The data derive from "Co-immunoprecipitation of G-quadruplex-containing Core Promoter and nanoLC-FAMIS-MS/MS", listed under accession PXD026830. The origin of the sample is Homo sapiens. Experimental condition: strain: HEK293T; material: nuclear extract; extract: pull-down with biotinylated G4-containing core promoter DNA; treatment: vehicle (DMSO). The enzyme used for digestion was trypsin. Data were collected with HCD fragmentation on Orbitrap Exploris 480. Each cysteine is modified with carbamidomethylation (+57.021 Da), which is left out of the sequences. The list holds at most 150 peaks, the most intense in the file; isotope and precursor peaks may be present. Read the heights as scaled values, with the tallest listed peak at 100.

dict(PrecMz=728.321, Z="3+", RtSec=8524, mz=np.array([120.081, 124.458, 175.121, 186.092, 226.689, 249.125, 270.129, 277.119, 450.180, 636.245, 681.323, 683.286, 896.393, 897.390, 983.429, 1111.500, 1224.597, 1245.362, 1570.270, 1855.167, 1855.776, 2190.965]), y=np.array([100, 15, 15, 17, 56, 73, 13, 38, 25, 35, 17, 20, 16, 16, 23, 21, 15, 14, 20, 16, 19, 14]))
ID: FELDAMDHLQSFIADCDR, probable
PTMs: only the fixed ones; Cleavages seen: 9 of 17; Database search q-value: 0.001; Measured neutral mass: 2181.941 Da; Cleavage: one end was not made by the enzyme
Fragment ions:
120.08  F immonium
175.12  y1
249.13  a2
277.12  b2
450.18  y3
636.25  y5
681.32  y11++
896.39  y7
897.39  y7 13C
983.43  y8
1111.50  y9
1224.60  y10